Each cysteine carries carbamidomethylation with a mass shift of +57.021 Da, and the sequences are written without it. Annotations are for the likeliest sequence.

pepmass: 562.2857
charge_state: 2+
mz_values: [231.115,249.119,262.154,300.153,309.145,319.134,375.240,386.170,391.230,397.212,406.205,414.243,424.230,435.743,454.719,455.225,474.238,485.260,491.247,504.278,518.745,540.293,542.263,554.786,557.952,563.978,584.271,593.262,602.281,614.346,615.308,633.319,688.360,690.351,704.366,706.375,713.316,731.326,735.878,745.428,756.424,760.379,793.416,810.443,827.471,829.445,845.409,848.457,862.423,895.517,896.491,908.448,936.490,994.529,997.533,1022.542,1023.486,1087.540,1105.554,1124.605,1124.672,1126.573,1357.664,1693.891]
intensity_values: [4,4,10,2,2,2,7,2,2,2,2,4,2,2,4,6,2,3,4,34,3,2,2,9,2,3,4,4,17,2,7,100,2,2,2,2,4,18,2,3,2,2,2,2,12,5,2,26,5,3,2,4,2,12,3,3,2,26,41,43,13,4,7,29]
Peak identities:
249.119  a2
262.154  y2
375.240  y3
424.230  y6(2+)
491.247  b3
504.278  y4
602.281  b4-H2O
615.308  y5-H2O
633.319  y5
731.326  b5-H2O
829.445  y6-H2O
845.409  b6-NH3
862.423  b6
994.529  y7
Peptide: EFK(+86.04)EEISR, probability 0.90
Modified residues: hydroxyisobutyrylation on K3; Molecular formula: C49H78N12O18; Precursor error: +1.0 ppm; Protein: Ubiquilin-4 (Ubqln4, Q99NB8); Protein positions: 36-43; Neutral mass: 1122.557 Da; Residues the ladder does not order: S7-R8

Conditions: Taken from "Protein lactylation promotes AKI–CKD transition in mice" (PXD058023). Material from Mus musculus was analysed. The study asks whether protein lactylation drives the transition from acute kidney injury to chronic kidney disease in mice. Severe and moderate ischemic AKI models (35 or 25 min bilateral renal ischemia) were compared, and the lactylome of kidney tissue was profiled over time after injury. Kidney tissue ground in liquid nitrogen and lysed in 8 M urea with deacetylase inhibitors (NAM, TSA). Proteins reduced with DTT, alkylated with iodoacetamide and digested with trypsin. Lactyl-lysine peptides enriched, analysed by LC-MS/MS on a timsTOF Pro. Conditions of this sample: material: kidney. The protease used was trypsin. Source instrument: timsTOF Pro. Processing: isotope clusters collapsed and converted to charge 1; other peaks left as measured.